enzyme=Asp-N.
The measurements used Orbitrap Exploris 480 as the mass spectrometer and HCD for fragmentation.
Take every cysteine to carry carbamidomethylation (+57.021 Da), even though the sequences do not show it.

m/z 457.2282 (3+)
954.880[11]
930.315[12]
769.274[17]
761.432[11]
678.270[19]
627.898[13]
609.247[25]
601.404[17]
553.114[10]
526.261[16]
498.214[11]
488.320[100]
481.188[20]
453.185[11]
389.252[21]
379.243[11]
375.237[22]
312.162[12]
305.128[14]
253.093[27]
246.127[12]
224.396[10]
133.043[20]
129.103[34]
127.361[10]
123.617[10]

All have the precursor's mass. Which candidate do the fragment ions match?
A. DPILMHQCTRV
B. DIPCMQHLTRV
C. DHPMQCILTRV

Answer: C
Per candidate, the matched b and y ions number 1 for A, 2 for B and 9 for C.

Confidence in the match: 99%
Fragment ions:
133.04	immonium C(cam)
253.09	b2
305.13	b5²⁺
375.24	y3
481.19	b4
488.32	y4
601.40	y5
609.25	b5
761.43	y6
769.27	b6